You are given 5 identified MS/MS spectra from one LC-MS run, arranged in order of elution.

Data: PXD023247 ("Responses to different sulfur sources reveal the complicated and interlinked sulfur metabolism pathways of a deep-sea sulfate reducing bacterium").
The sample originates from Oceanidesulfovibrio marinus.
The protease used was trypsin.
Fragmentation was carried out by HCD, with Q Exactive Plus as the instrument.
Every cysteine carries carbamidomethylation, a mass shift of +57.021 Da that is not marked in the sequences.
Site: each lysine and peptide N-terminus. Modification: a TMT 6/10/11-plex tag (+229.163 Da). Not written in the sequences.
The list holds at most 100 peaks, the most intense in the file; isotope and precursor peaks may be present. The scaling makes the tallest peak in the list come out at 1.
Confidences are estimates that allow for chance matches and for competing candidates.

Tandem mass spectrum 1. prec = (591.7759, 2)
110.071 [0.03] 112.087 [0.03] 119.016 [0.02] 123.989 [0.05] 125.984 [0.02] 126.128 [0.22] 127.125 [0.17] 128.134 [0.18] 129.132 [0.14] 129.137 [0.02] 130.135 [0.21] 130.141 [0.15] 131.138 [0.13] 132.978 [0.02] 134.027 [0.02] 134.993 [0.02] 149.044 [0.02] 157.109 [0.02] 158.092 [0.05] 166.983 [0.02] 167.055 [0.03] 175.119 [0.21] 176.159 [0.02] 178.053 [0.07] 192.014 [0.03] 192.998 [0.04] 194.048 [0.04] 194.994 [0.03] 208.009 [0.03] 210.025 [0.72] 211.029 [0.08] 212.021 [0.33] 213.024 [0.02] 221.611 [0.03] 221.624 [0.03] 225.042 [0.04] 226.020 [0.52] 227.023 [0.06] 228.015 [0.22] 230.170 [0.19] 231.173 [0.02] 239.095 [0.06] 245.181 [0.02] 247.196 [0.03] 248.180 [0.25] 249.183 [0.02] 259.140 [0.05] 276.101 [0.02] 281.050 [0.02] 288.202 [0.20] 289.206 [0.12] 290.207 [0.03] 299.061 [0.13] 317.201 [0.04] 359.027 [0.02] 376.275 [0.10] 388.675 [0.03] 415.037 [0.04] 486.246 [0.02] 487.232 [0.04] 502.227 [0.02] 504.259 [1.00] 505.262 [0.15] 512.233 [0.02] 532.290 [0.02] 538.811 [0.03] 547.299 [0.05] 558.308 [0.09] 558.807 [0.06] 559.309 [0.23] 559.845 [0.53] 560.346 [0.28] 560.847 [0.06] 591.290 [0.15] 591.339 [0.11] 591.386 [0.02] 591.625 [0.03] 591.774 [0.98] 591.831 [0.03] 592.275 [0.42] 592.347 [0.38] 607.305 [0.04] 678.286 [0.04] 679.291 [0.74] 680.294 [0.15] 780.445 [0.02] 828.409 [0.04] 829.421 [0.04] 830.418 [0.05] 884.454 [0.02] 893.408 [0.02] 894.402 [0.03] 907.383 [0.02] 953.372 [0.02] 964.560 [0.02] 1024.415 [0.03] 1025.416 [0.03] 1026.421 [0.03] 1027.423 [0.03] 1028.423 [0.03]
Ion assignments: y1 175.119, y4 504.259, b1 317.201, b4 679.291, b6 907.383, y1-H2O 157.109, y1-NH3 158.092, y2-NH3 259.140, y4-H2O 486.246, y4-NH3 487.232, precursor++ 591.774, immonium R-NH3 112.087, tag ion 230.170, tag reporter 126.128, tag reporter 127.125, tag reporter 128.134, tag reporter 129.132, tag reporter 129.137, tag reporter 130.135, tag reporter 130.141, tag reporter 131.138, tag ion M+1 231.173, y4 M+1 505.262, precursor++ M+1 592.275, b4 M+1 680.294
Likeliest peptide: SSCDPMTR [0.90]
Molecular formula: C43[13C]4H80N13[15N]O17S2; Monoisotopic mass: 1181.5372 Da; Bond coverage: 4 of 7

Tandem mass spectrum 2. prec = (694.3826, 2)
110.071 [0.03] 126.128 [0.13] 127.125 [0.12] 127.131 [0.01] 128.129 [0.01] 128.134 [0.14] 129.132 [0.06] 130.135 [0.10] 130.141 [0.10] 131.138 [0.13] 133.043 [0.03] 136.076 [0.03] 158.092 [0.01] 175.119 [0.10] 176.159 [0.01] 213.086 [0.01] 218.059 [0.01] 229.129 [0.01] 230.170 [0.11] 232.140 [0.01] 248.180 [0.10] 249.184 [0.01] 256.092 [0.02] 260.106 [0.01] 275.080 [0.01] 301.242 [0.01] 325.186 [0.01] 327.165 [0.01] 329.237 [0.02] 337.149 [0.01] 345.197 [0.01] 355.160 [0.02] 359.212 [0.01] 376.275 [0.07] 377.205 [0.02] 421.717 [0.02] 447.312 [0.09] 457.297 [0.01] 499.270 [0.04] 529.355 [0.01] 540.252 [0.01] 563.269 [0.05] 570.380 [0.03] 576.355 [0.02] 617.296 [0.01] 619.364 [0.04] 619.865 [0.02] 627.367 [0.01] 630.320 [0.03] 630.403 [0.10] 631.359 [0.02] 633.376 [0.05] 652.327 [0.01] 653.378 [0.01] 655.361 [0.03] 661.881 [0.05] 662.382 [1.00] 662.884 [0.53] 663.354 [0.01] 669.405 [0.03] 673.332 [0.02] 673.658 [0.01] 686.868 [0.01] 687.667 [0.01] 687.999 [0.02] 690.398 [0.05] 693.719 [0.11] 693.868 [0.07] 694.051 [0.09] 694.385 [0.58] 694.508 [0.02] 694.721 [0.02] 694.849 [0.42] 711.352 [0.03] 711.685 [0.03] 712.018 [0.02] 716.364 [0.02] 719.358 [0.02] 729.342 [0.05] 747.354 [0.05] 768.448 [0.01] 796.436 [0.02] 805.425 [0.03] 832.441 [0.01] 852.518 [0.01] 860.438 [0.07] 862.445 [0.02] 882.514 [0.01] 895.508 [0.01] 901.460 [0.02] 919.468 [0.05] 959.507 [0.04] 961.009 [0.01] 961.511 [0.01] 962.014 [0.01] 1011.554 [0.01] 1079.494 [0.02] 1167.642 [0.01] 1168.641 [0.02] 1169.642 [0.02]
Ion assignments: y1 175.119, y7 669.405, y9 882.514, y10 1011.554, b1 377.205, b4 719.358, y1-NH3 158.092, y2-NH3 229.129, b4-CH4SO 655.361, precursor-CH4SO++ 662.382, precursor++ 694.385, tag ion 230.170, tag reporter 126.128, tag reporter 127.125, tag reporter 127.131, tag reporter 128.129, tag reporter 128.134, tag reporter 129.132, tag reporter 130.135, tag reporter 130.141, tag reporter 131.138, precursor-CH4SO++ M+1 662.884
Likeliest peptide: M[Oxidation]ENVPGVAVAR [0.90]
Molecular formula: C56[13C]4H103N16[15N]O18S; Monoisotopic mass: 1386.7492 Da; Bond coverage: 4 of 10

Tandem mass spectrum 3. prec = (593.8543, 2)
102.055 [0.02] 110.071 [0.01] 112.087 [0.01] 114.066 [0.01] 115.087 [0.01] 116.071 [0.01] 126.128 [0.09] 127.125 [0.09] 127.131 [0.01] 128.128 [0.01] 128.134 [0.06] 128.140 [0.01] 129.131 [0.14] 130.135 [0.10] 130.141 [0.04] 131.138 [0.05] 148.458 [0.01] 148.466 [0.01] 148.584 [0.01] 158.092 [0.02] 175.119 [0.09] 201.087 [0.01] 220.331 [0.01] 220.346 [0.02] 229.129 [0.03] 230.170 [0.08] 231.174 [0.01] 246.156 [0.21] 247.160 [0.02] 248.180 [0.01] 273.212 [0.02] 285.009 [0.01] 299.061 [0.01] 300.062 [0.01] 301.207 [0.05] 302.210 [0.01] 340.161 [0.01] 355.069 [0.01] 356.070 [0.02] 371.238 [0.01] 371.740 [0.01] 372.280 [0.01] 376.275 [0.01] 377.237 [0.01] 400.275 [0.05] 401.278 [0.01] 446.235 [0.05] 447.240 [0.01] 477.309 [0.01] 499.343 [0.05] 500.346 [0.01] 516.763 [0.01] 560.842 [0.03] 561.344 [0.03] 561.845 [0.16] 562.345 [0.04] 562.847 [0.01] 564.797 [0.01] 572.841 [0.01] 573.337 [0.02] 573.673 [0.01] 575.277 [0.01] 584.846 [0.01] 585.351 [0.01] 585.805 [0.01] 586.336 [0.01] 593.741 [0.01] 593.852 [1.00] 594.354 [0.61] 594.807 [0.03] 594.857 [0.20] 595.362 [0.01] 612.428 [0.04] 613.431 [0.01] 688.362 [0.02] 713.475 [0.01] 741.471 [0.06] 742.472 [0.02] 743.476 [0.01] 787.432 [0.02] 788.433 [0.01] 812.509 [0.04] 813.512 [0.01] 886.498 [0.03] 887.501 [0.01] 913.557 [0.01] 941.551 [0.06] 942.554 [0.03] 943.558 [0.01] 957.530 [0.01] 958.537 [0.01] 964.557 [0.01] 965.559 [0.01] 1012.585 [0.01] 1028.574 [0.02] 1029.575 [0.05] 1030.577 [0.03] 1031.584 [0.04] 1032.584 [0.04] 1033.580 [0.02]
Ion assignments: y1 175.119, y2 246.156, y4 446.235, y5 575.277, y6 688.362, y7 787.432, y8 886.498, b1 301.207, b2 400.275, b3 499.343, b4 612.428, b5 741.471, b6 812.509, b7 941.551, b8 1012.585, y1-NH3 158.092, y2-NH3 229.129, a1 273.212, a2 372.280, a5 713.475, a7 913.557, precursor-H2O++ 584.846, precursor++ 593.852, int. EA 201.087, immonium E 102.055, immonium R-NH3 112.087, tag ion 230.170, tag reporter 126.128, tag reporter 127.125, tag reporter 127.131, tag reporter 128.128, tag reporter 128.134, tag reporter 128.140, tag reporter 129.131, tag reporter 130.135, tag reporter 130.141, tag reporter 131.138, tag ion M+1 231.174, y2 M+1 247.160, b1 M+1 302.210, b2 M+1 401.278, y4 M+1 447.240, b3 M+1 500.346, precursor-H2O++ M+1 585.351, precursor++ M+1 594.354, precursor++ M+2 594.857, precursor++ M+3 595.362, b4 M+1 613.431, b5 M+1 742.472, b5 M+2 743.476, y7 M+1 788.433, b6 M+1 813.512, y8 M+1 887.501, b7 M+1 942.554, b7 M+2 943.558
Likeliest peptide: AVVLEAEAR [0.99]
Molecular formula: C49[13C]4H92N13[15N]O16; Monoisotopic mass: 1185.6920 Da; Bond coverage: 8 of 8

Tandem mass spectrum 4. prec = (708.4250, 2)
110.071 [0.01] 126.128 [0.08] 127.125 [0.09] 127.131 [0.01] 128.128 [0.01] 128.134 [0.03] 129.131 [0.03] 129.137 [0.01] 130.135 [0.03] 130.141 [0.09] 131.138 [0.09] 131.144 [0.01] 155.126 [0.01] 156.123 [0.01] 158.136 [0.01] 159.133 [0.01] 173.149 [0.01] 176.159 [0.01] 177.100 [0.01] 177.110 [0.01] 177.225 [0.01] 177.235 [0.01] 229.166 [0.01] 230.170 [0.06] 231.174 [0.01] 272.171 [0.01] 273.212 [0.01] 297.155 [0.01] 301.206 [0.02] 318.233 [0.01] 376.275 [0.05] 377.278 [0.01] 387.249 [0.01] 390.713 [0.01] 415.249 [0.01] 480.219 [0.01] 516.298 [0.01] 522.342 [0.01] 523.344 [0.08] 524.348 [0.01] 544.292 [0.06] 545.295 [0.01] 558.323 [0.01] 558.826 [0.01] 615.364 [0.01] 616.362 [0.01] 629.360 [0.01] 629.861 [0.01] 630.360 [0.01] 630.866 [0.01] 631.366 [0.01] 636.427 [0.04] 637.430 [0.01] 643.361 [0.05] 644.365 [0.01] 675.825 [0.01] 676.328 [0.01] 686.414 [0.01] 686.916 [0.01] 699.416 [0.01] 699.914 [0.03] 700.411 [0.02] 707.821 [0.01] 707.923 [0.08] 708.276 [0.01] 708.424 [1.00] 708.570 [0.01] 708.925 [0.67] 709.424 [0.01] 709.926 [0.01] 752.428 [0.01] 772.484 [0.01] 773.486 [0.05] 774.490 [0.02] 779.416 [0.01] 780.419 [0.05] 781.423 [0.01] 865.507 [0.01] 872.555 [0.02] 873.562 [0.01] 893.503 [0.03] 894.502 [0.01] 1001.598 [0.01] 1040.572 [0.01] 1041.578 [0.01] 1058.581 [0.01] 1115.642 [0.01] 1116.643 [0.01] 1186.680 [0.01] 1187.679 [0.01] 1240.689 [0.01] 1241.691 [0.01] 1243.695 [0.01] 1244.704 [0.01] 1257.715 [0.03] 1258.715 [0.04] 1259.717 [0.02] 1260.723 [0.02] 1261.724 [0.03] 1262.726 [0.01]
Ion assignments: y1 376.275, y2 523.344, y3 636.427, y4 773.486, y4++ 387.249, y5 872.555, y6 1001.598, y7 1115.642, y7++ 558.323, b1 301.206, b2 415.249, b3 544.292, b4 643.361, b5 780.419, b5++ 390.713, b6 893.503, b7 1040.572, a1 273.212, a3 516.298, a4 615.364, a5 752.428, a6 865.507, precursor-H2O++ 699.416, precursor-NH3++ 699.914, precursor++ 708.424, int. NEVH 480.219, immonium H 110.071, tag ion 230.170, tag reporter 126.128, tag reporter 127.125, tag reporter 127.131, tag reporter 128.128, tag reporter 128.134, tag reporter 129.131, tag reporter 129.137, tag reporter 130.135, tag reporter 130.141, tag reporter 131.138, tag reporter 131.144, tag ion M+1 231.174, y1 M+1 377.278, y2 M+1 524.348, b3 M+1 545.295, y7++ M+1 558.826, a4 M+1 616.362, y3 M+1 637.430, b4 M+1 644.365, precursor-NH3++ M+1 700.411, precursor++ M+1 708.925, precursor++ M+2 709.424, precursor++ M+3 709.926, y4 M+1 774.490, b5 M+1 781.423, y5 M+1 873.562, b6 M+1 894.502, b7 M+1 1041.578, y7 M+1 1116.643
Likeliest peptide: ANEVHIFK [0.99]
Molecular formula: C60[13C]8H108N14[15N]2O16; Monoisotopic mass: 1414.8338 Da; Bond coverage: 7 of 7; From protein: Adenylyl-sulfate reductase subunit alpha (DQK91_00230, A0A6P1ZPA3)

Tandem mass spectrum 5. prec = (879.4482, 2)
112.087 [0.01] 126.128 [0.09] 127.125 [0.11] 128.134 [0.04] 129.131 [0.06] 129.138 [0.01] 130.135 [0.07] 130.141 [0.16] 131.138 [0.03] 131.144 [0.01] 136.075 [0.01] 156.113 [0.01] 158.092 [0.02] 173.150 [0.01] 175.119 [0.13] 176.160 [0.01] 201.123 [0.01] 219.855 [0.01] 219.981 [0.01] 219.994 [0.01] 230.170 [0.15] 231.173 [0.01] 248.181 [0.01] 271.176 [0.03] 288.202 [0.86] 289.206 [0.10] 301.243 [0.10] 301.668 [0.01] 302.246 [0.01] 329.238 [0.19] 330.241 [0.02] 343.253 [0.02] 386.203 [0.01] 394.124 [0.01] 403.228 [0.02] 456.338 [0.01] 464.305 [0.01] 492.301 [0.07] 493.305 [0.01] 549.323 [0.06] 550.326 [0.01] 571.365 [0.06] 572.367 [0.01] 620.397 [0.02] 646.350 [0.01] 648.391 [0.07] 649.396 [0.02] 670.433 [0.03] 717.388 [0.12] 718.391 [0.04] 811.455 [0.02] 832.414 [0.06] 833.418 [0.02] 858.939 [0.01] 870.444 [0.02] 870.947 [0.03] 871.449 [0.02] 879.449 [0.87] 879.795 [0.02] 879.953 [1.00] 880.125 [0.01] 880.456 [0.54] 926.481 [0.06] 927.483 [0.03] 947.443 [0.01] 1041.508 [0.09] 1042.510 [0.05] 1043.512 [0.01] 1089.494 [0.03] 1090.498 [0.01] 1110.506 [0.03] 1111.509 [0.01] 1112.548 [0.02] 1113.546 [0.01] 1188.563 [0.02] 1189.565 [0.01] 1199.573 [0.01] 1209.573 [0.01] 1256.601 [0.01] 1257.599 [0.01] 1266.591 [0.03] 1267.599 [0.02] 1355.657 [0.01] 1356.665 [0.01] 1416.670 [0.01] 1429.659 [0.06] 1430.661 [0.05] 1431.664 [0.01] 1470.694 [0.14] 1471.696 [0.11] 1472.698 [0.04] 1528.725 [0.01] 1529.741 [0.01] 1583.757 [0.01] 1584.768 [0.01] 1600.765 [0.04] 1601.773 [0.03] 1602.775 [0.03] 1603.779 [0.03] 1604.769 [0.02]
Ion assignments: y1 175.119, y2 288.202, y3 403.228, y6 646.350, y7 717.388, y8 832.414, y9 947.443, y10 1110.506, y11 1209.573, y12 1266.591, y13 1429.659, b1 329.238, b2 492.301, b3 549.323, b4 648.391, b5 811.455, b6 926.481, b7 1041.508, b8 1112.548, b9 1199.573, b10 1256.601, b11 1355.657, b12 1470.694, y1-NH3 158.092, y2-NH3 271.176, y3-NH3 386.203, a1 301.243, a2 464.305, a4 620.397, precursor-H2O++ 870.444, precursor++ 879.449, int. YDD 394.124, immonium R-NH3 112.087, immonium Y 136.075, tag ion 230.170, tag reporter 126.128, tag reporter 127.125, tag reporter 128.134, tag reporter 129.131, tag reporter 129.138, tag reporter 130.135, tag reporter 130.141, tag reporter 131.138, tag reporter 131.144, tag ion M+1 231.173, y2 M+1 289.206, a1 M+1 302.246, b1 M+1 330.241, b2 M+1 493.305, b3 M+1 550.326, b4 M+1 649.396, y7 M+1 718.391, y8 M+1 833.418, precursor-H2O++ M+1 870.947, precursor-H2O++ M+2 871.449, precursor++ M+1 879.953, precursor++ M+2 880.456, b6 M+1 927.483, b7 M+1 1042.510, b7 M+2 1043.512, y10 M+1 1111.509, b8 M+1 1113.546, b10 M+1 1257.599, y12 M+1 1267.599, b11 M+1 1356.665, y13 M+1 1430.661, y13 M+2 1431.664, b12 M+1 1471.696, b12 M+2 1472.698
Likeliest peptide: VYGVYDDASGVDIR [0.99]
Molecular formula: C75[13C]4H121N18[15N]O26; Monoisotopic mass: 1756.8835 Da; Bond coverage: 13 of 13